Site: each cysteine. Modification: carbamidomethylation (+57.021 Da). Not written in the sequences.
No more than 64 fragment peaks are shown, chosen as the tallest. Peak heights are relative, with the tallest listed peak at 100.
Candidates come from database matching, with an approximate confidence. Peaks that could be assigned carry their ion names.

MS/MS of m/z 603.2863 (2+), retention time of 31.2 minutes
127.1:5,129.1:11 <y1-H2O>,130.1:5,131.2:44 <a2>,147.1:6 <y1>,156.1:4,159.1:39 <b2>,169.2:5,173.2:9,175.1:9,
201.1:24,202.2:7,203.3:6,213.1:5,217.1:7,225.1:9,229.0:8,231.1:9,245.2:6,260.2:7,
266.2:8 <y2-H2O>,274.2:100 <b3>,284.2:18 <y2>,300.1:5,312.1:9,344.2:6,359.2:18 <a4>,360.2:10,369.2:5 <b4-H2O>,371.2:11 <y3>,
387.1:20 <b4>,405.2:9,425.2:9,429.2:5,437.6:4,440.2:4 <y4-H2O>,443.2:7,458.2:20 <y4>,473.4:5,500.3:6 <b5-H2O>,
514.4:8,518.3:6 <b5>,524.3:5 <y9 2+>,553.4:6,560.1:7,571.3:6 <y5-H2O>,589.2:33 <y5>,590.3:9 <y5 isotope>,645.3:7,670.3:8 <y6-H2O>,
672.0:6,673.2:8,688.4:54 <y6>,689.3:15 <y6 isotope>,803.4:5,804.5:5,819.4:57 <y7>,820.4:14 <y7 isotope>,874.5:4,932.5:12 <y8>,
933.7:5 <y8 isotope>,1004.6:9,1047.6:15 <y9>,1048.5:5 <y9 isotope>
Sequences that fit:
* SADLMVMSSHK (confidence 0.99)
Modified residues: none
Precursor mass error: +0.0 ppm
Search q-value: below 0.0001
Source protein: NifS-like class-V aminotransferase, probable cysteine desulfurase (MSMEI_1207, I7FFP2)
Protein positions: 190-200
Species: Mycolicibacterium smegmatis
Order taken from the database: S1-A2

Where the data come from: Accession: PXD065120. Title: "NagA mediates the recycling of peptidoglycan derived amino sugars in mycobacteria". Species: Mycolicibacterium smegmatis. Conditions of this sample: material: whole cells; medium: Middlebrook 7H9; time: mid-exponential phase (OD600 0.8); genotype: wild type. Enzyme used for proteolysis: trypsin. Which instrument? Orbitrap Fusion. Fragments were measured at unit resolution, so match them within 0.5 m/z.